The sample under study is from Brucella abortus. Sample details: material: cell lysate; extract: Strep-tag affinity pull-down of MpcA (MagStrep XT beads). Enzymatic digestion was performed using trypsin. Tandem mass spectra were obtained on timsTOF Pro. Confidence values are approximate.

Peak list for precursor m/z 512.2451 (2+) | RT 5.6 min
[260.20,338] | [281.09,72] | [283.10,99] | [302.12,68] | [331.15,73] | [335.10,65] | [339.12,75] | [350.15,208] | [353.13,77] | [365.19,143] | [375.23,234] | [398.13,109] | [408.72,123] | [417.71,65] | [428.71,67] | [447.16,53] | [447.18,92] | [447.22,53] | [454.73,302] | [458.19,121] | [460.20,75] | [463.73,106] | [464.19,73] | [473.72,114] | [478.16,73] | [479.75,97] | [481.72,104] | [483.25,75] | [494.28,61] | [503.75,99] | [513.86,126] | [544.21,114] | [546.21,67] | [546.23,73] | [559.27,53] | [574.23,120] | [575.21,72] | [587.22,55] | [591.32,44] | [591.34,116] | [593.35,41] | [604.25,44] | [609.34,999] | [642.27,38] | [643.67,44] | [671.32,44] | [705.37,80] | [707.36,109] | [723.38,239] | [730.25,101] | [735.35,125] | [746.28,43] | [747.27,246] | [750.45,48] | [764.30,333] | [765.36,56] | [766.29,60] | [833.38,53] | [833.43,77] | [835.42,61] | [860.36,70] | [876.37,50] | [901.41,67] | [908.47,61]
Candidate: DGQNPHDLK
Posterior probability: 99%
Modified residues: none; Intensity explained: 50%; Backbone bonds with an ion: 5 of 8; Protein match: YncI copper-binding domain-containing protein (BruAb1_0054, Q57FW2); Residues whose order the peaks leave open: G2-Q3, P5-H6, L8-K9
Peak annotations:
[260.20,338] (y_2) | [281.09,72] (?) | [283.10,99] (b_3-H2O) | [302.12,68] (?) | [331.15,73] (?) | [335.10,65] (?) | [339.12,75] (?) | [350.15,208] (int(PHD)) | [353.13,77] (?) | [365.19,143] (?) | [375.23,234] (y_3) | [398.13,109] (b_4-NH3) | [408.72,123] (?) | [417.71,65] (y_7-NH3²⁺) | [428.71,67] (?) | [447.16,53] (?) | [447.18,92] (?) | [447.22,53] (?) | [454.73,302] (y_8²⁺) | [458.19,121] (?) | [460.20,75] (?) | [463.73,106] (?) | [464.19,73] (?) | [473.72,114] (?) | [478.16,73] (?) | [479.75,97] (?) | [481.72,104] (?) | [483.25,75] (?) | [494.28,61] (y_4-H2O) | [503.75,99] (?) | [513.86,126] (?) | [544.21,114] (?) | [546.21,67] (?) | [546.23,73] (?) | [559.27,53] (?) | [574.23,120] (?) | [575.21,72] (?) | [587.22,55] (?) | [591.32,44] (y_5-H2O) | [591.34,116] (?) | [593.35,41] (?) | [604.25,44] (?) | [609.34,999] (y_5) | [642.27,38] (?) | [643.67,44] (?) | [671.32,44] (?) | [705.37,80] (y_6-H2O) | [707.36,109] (?) | [723.38,239] (y_6) | [730.25,101] (?) | [735.35,125] (?) | [746.28,43] (b_7-H2O) | [747.27,246] (b_7-NH3) | [750.45,48] (?) | [764.30,333] (b_7) | [765.36,56] (?) | [766.29,60] (?) | [833.38,53] (?) | [833.43,77] (y_7-H2O) | [835.42,61] (?) | [860.36,70] (b_8-NH3) | [876.37,50] (?) | [901.41,67] (?) | [908.47,61] (y_8)